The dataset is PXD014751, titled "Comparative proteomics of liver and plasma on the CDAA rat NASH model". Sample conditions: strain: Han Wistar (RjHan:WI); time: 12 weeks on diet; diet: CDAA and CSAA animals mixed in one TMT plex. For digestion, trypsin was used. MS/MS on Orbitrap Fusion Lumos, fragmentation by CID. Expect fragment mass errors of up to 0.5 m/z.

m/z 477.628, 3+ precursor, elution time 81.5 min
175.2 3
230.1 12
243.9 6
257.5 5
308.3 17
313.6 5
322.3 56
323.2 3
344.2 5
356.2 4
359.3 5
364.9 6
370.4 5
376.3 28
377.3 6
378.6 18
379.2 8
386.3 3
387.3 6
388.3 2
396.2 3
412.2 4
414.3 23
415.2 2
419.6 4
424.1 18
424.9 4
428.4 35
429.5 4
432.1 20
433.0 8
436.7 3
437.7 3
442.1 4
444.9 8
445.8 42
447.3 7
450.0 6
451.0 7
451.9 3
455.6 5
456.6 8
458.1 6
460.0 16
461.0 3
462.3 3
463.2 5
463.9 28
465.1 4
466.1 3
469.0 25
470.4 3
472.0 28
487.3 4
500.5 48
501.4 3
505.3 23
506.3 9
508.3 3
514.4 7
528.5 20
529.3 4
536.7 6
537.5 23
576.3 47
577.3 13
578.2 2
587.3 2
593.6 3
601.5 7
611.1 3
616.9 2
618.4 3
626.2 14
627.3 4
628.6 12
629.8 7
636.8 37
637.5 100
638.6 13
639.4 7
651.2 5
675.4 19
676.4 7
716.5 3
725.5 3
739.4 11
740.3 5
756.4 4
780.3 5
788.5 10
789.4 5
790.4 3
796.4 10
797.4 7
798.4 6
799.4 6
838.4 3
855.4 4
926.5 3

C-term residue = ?
Lysine [K].

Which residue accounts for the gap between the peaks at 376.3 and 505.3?
Here the gap is 129.0, a match for glutamate (E) with its residue mass of 129.0.

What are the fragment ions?
376.3 is y1; 505.3 is y2; 576.3 is y3; 675.4 is y4; 788.5 is y5; 322.3 is b3^2; 756.4 is b4; 378.6 is b4^2; 855.4 is b5; 428.4 is b5^2; 926.5 is b6; 463.9 is b6^2; 528.5 is b7^2; 472.0 is prec-H2O^3; 377.3 is y1 isotope; 506.3 is y2 isotope; 577.3 is y3 isotope; 676.4 is y4 isotope; 789.4 is y5 isotope

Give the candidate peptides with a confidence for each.
[TMT6plex]-RQEIVAEK[TMT6plex]
Match probability: 0.99
Could also be: n/a

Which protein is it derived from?
Coronin (Coro1c, A6J220), residues 205 to 212.

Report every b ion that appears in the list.
b3, b4, b5, b6 and b7.

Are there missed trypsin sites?
No cut occurred after R1, so the count is 1.

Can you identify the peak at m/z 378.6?
The m/z 378.6 peak is b4^2, meaning the first 4 residues (RQEI), charge 2+.